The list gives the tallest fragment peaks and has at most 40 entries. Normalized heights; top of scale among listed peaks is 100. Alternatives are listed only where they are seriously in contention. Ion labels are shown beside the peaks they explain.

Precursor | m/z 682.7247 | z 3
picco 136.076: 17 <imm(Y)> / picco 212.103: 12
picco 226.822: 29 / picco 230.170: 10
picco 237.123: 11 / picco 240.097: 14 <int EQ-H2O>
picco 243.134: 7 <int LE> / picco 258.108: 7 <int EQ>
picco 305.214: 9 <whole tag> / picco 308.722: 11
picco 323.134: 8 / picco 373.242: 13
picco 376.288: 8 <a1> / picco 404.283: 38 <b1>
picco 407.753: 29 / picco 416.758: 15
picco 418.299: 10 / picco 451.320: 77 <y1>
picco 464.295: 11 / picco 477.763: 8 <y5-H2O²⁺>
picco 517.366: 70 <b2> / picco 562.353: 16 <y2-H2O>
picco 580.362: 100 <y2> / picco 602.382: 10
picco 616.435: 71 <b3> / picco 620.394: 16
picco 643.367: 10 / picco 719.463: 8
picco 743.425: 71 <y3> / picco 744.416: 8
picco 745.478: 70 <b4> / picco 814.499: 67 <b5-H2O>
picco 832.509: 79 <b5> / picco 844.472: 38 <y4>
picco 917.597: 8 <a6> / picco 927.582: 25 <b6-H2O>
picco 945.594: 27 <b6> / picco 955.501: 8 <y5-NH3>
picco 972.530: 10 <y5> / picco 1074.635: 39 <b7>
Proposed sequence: (+304.21)-VLVESLEQTYEK(+304.21)
Conf.: 99%
PTMs: a TMTpro tag on the N-terminus and a TMTpro tag on K12
Elemental formula: C80[13C]14H154N16[15N]4O29
Calculated monoisotopic mass: 2045.1542 Da
Matched intensity: 81%
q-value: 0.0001
Organism: Bdellovibrio bacteriovorus
Stretches of unproven order: none

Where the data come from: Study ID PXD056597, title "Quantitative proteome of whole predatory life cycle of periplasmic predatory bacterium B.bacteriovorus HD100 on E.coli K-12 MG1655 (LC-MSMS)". In terms of species, the sample is from Bdellovibrio bacteriovorus HD100. Recorded for this sample: strain: HD100 and K-12 MG1655; material: cell pellet; genotype: wild type; medium: Ca/HEPES buffer. Protease used: trypsin. The instrument used was Orbitrap Fusion Lumos.